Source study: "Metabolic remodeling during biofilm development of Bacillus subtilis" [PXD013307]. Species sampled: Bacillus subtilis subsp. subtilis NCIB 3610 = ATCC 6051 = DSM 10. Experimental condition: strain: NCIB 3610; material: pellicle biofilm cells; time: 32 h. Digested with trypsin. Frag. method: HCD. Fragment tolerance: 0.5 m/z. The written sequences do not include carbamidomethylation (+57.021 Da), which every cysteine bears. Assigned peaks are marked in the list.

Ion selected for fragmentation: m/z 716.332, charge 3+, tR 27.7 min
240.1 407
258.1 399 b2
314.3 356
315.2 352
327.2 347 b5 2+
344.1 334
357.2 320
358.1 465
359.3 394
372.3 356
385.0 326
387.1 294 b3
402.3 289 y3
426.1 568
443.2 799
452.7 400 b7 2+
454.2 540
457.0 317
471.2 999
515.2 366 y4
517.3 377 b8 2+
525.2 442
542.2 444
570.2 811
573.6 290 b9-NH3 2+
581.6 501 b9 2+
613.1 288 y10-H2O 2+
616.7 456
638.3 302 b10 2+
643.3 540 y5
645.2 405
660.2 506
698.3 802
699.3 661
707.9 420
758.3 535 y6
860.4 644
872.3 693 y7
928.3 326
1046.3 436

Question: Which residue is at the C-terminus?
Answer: R (arginine).

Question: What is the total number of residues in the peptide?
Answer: Peptide length = 17 residues.

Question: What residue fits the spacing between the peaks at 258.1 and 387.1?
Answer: Spacing 129.0 -> glutamate (E), residue mass 129.0.

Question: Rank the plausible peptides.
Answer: (+42.01)-SQEEHNHEELNDQLQVR
Reliability: 99%